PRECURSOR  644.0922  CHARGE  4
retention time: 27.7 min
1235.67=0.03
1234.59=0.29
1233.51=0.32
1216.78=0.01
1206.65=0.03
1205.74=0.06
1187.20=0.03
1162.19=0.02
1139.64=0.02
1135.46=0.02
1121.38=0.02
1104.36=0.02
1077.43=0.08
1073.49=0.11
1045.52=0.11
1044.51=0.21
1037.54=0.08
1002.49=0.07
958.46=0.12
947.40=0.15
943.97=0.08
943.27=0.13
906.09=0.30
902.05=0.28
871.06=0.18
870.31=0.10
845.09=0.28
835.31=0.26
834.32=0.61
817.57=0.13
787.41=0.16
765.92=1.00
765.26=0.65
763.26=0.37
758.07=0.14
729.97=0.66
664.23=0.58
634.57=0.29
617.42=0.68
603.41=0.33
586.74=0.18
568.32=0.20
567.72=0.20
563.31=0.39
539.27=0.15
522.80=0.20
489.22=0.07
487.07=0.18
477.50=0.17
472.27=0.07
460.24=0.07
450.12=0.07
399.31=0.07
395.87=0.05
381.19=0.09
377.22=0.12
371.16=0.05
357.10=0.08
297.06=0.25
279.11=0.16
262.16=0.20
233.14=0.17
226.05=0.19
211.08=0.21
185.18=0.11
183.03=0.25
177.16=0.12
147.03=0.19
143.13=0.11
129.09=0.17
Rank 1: IHRQIYEHGVPQAPLAVTGETEK, 0.99
Modified residues: none; Molecular formula: C114H181N33O35; Share of listed intensity explained: 53%; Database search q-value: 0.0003; Order taken from the database: I1-H2, R3-E7, P11-Q12, G19-E20, T21-E22
Fragment assignments:
147.03 → y1
377.22 → y3
563.31 → y5
664.23 → y6
763.26 → y7
834.32 → y8
947.40 → y9
1044.51 → y10
522.80 → y10++
817.57 → y16++
1162.19 → y21++
1077.43 → b8
567.72 → b9++
1233.51 → b10
617.42 → b10++
729.97 → b12++
487.07 → b12+++
765.26 → b13++
870.31 → b15++
906.09 → b16++
129.09 → y1-H2O
489.22 → y4-NH3
233.14 → b2-H2O
835.31 → y8 isotope
1045.52 → y10 isotope
1234.59 → b10 isotope

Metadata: Cleavage enzyme: trypsin. Spectra from Orbitrap Fusion, fragmentation method HCD. Fragment m/z values are accurate only to about 0.5.